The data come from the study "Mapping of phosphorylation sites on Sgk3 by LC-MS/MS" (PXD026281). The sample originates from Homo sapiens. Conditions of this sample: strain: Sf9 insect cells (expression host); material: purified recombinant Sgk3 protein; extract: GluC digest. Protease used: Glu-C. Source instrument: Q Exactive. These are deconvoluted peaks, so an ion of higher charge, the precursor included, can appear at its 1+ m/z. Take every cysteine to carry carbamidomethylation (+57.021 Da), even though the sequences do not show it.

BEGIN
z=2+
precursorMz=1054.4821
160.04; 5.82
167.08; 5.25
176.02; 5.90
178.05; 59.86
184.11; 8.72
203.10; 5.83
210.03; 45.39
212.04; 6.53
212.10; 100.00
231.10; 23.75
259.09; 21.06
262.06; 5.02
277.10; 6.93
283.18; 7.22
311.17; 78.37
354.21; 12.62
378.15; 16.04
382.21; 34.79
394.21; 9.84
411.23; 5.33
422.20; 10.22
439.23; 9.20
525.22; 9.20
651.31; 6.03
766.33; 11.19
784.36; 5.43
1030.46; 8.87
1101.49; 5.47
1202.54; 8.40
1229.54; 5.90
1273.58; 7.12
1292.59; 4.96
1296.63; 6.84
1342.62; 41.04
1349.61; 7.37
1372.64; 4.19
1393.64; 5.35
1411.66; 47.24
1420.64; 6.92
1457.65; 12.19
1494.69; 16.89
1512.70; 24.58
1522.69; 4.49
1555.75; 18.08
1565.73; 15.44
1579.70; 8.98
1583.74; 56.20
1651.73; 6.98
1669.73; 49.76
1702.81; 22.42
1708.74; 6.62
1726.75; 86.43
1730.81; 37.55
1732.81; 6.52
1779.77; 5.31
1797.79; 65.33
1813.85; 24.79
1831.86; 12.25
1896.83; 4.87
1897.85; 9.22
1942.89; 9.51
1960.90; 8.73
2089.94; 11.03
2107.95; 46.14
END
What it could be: {"PNVAGPDDIRNFDTAFTEE": "99%"}
Monoisotopic mass: 2106.9494 Da | Precursor error: +0.1 ppm | Bond coverage: 14 of 18 | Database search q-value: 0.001 | Cleavage: one end was not made by the enzyme
Fragment ions: 184.11 -> a2, 203.10 -> int. TE-CO, 212.10 -> b2, 231.10 -> int. TE, 259.09 -> y2-H2O, 277.10 -> y2, 283.18 -> a3, 311.17 -> b3, 354.21 -> a4, 378.15 -> y3, 382.21 -> b4, 411.23 -> a5, 422.20 -> b5-NH3, 439.23 -> b5, 525.22 -> y4, 651.31 -> b7, 766.33 -> b8, 1229.54 -> y10, 1296.63 -> b12, 1342.62 -> y11, 1393.64 -> b13-H2O, 1411.66 -> b13, 1457.65 -> y12, 1494.69 -> b14-H2O, 1512.70 -> b14, 1555.75 -> a15, 1565.73 -> b15-H2O, 1583.74 -> b15, 1651.73 -> y14-H2O, 1669.73 -> y14, 1702.81 -> a16, 1708.74 -> y15-H2O, 1726.75 -> y15, 1730.81 -> b16, 1779.77 -> y16-H2O, 1797.79 -> y16, 1813.85 -> b17-H2O, 1831.86 -> b17, 1942.89 -> b18-H2O, 1960.90 -> b18, 2107.95 -> prec